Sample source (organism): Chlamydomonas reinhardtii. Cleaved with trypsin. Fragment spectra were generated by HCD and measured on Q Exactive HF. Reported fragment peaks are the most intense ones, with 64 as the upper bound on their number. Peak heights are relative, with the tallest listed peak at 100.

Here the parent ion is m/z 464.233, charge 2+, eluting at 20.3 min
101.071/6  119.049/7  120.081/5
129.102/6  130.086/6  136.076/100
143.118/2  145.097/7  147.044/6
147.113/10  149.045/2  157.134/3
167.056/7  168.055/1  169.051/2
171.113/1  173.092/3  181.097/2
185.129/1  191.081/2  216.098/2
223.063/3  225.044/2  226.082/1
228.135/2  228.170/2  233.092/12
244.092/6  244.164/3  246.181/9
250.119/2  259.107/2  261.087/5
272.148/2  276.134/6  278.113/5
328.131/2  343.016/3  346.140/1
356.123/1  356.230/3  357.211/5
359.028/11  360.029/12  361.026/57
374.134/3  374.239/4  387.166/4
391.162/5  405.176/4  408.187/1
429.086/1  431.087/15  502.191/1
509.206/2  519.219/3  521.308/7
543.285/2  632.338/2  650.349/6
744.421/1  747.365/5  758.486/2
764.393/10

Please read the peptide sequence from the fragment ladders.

Neutral mass 926.451 Da (precursor m/z 464.233, 2+).

y series, read from the C-terminus, beginning at water plus a proton (19.018):
y1 147.113: +128.095 = K
y2 246.181: +99.068 = V
y3 374.239: +128.058 = Q
y4 521.308: +147.069 = F
y5 650.349: +129.041 = E
y6 764.393: +114.044 = N
Mass difference, last y ion to MH+: 163.07 = Y

With a calculated mass of 926.450 Da, YNEFQVK is the matched peptide.

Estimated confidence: almost certain, 99%
Annotation: imm. Q 101.071, imm. F 120.081, y1-18 129.102, y1-17 130.086, imm. Y 136.076, y1 147.113, NE-28 internal 216.098, NE-18 internal 226.082, QV internal 228.135, y2-18 228.170, NE internal 244.092, y2 246.181, a2 250.119, b2-17 261.087, FQ internal 276.134, b2 278.113, y3-18 356.230, y3-17 357.211, y3 374.239, EFQ-18 internal 387.166, NEF internal 391.162, EFQ internal 405.176, NEFQ internal 519.219, y4 521.308, y5-18 632.338, y5 650.349, y6-17 747.365, y6 764.393